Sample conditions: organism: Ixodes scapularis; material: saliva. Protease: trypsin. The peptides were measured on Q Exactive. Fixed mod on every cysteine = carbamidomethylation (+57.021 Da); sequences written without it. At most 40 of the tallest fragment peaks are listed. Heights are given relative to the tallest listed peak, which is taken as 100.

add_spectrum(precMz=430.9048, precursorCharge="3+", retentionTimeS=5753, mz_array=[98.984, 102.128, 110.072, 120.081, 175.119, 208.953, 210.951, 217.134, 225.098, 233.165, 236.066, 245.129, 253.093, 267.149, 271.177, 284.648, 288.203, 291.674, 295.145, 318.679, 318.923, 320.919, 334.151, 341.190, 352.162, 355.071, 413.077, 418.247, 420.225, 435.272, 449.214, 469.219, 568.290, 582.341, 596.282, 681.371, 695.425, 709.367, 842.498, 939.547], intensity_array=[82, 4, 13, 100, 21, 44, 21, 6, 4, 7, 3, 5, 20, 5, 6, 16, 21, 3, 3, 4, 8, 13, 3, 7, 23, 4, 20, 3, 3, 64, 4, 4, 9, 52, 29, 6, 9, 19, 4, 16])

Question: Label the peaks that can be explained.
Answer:
y(1) +R: 175.12
y(2) +I: 288.20
y(3) +F: 435.27
y(4) +F: 582.34
y(4)^2+: 291.67
y(5) +L: 695.43
y(6) +F: 842.50
y(7) +P: 939.55
b(3) +VDH: 352.16
b(4) +P: 449.21
b(5) +F: 596.28
b(6) +L: 709.37
y(2)-NH3: 271.18
y(3)-NH3: 418.25
b(3)-H2O: 334.15
a(5): 568.29
a(6): 681.37
int(PF-CO): 217.13
int(DH-CO): 225.10
int(PF): 245.13
int(DH): 253.09
int(FF-CO): 267.15
int(FF): 295.15
imm. H: 110.07
imm. F: 120.08

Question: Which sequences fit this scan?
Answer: VDHPFLFFIR
Estimated probability: 95%
Other candidates: VDHPFIFFIR (prob. 5%)
Mass alone cannot separate the I and L versions.

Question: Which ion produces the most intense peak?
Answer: The peak at m/z 120.081 is the ion imm. F, which here means the immonium ion of phenylalanine.

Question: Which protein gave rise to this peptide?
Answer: Putative blood meal-induced serine protease inhibitor (A0A4D5S2M2, Ixodes scapularis), residues 444 to 453; the same sequence is also encoded elsewhere (other genes: 12).

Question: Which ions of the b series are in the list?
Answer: b3, b4, b5 and b6.

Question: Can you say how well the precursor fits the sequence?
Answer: +0.4 ppm, based on a calculated m/z of 430.9046.